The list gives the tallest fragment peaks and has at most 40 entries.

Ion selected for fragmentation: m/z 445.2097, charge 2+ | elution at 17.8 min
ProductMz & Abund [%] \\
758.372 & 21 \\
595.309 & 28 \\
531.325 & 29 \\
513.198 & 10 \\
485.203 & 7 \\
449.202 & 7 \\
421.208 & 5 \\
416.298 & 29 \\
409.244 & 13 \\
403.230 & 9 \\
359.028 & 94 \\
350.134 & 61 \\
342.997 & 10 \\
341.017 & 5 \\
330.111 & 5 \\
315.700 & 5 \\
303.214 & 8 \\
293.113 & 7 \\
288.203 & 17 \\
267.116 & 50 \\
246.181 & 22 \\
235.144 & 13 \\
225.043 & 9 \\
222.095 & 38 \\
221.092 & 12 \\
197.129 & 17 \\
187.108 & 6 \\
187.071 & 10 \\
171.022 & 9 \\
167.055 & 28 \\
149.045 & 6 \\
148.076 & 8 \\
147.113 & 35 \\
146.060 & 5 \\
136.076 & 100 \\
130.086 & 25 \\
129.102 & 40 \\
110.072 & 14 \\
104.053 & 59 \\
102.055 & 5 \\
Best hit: MYGEYVK (0.99)
Modified residues: none; Molecular formula: C41H60N8O12S; Calculated mass: 888.4051 Da; Bonds covered: 5 of 6; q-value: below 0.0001; Order not fixed by the main ion series: G3-E4
Interpreted peaks: 136.076 -> Imm-Y, 350.134 -> internal YGE, 104.053 -> Imm-M, 267.116 -> a2, 129.102 -> y1-H2O, 147.113 -> y1, 595.309 -> y5, 130.086 -> y1-NH3, 246.181 -> y2, 758.372 -> y6, 409.244 -> y3, 221.092 -> internal YG, 513.198 -> internal YGEY, 187.071 -> internal GE, 449.202 -> internal GEYV, 293.113 -> internal EY, 102.055 -> Imm-E

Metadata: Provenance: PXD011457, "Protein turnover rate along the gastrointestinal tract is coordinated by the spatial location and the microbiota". The material is from Mus musculus. Experimental condition: fraction: SAX fraction pH 3. Proteins were subjected to digestion with trypsin. Fragmentation technique: HCD.